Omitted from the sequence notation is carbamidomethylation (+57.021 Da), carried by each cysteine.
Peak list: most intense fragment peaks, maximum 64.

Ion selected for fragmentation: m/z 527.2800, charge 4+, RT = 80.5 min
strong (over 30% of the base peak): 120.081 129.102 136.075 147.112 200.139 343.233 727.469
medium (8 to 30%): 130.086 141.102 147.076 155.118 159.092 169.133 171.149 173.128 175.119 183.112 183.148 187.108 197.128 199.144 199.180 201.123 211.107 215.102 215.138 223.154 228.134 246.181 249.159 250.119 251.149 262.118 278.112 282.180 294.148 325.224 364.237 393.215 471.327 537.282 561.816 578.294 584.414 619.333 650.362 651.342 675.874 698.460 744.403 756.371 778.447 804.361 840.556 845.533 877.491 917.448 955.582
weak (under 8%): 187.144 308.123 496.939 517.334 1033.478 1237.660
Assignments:
ion	m/z
y1 +K	147.112
y2 +V	246.181
y3 +P	343.233
y4 +K	471.327
y5 +L	584.414
y6 +N	698.460
y7 +F	845.533
y9(2+) +YN	561.816
y10 +D	1237.660
y10(2+)	619.333
y11(2+) +L	675.874
y12(2+) +H	744.403
b2 +NL	228.134
b6	756.371
y1-H2O	129.102
y1-NH3	130.086
y3-H2O	325.224
b2-NH3	211.107
a2	200.139
internal PV-CO	169.133
internal PV	197.128
internal LH-CO	223.154
internal YN-CO	250.119
internal LH	251.149
internal NF	262.118
internal YN	278.112
F immonium	120.081
Y immonium	136.075
First choice: NLN[+0.9840]YLHLDYNFNLKPVK (0.95)
Modified residues: deamidation on N3
Molecular formula: C99H148N24O27
Monoisotopic mass: 2105.0946 Da
Explained intensity: 60%
Protein: Pre-mRNA-processing-splicing factor 8 (PRPF8, Q6P2Q9)
Position in protein: 512-528
Stretches of unproven order: N1-L2, N3-L5, Y9-N10

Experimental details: Biological source: Homo sapiens. The sample: run type: fraction series; strain: HEK293; material: cells; dose: 1 mg peptide; fraction: 06. Digest: trypsin. Fragmentation method: HCD.